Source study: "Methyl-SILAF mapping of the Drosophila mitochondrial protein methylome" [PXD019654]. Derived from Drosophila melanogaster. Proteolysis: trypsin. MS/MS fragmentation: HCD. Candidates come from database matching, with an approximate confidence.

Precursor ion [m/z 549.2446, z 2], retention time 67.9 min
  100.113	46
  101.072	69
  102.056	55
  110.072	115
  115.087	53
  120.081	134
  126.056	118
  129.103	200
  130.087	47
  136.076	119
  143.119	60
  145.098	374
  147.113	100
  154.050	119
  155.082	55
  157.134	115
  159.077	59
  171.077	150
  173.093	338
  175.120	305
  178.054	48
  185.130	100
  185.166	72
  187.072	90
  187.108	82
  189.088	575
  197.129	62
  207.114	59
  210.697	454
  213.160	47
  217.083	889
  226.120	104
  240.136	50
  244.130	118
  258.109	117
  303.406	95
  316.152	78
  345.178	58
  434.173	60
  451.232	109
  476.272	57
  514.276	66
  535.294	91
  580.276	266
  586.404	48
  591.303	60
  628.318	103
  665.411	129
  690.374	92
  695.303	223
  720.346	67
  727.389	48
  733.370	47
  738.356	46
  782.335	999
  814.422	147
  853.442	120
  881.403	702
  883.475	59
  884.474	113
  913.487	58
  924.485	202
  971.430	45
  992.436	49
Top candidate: SEVSDEFER
How sure: confident, 99%
Modified residues: none
Theoretical neutral mass: 1096.4673 Da
Error: +6.7 ppm
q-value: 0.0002
Protein: Trifunctional enzyme subunit alpha, mitochondrial (Mtpalpha, Q9V397)
Organism: Drosophila melanogaster
Specificity: one end was not made by the enzyme
Peaks accounted for:
  100.113	46 <n/a>
  101.072	69 <n/a>
  102.056	55 <E immonium>
  110.072	115 <n/a>
  115.087	53 <n/a>
  120.081	134 <F immonium>
  126.056	118 <n/a>
  129.103	200 <n/a>
  130.087	47 <n/a>
  136.076	119 <n/a>
  143.119	60 <n/a>
  145.098	374 <n/a>
  147.113	100 <n/a>
  154.050	119 <n/a>
  155.082	55 <n/a>
  157.134	115 <n/a>
  159.077	59 <n/a>
  171.077	150 <n/a>
  173.093	338 <n/a>
  175.120	305 <y1>
  178.054	48 <n/a>
  185.130	100 <n/a>
  185.166	72 <n/a>
  187.072	90 <n/a>
  187.108	82 <internal VS>
  189.088	575 <a2>
  197.129	62 <n/a>
  207.114	59 <n/a>
  210.697	454 <n/a>
  213.160	47 <n/a>
  217.083	889 <b2>
  226.120	104 <n/a>
  240.136	50 <n/a>
  244.130	118 <n/a>
  258.109	117 <n/a>
  303.406	95 <n/a>
  316.152	78 <b3>
  345.178	58 <n/a>
  434.173	60 <n/a>
  451.232	109 <y3>
  476.272	57 <n/a>
  514.276	66 <n/a>
  535.294	91 <n/a>
  580.276	266 <y4>
  586.404	48 <n/a>
  591.303	60 <n/a>
  628.318	103 <n/a>
  665.411	129 <n/a>
  690.374	92 <n/a>
  695.303	223 <y5>
  720.346	67 <n/a>
  727.389	48 <n/a>
  733.370	47 <n/a>
  738.356	46 <n/a>
  782.335	999 <y6>
  814.422	147 <n/a>
  853.442	120 <n/a>
  881.403	702 <y7>
  883.475	59 <n/a>
  884.474	113 <n/a>
  913.487	58 <n/a>
  924.485	202 <n/a>
  971.430	45 <n/a>
  992.436	49 <y8-H2O>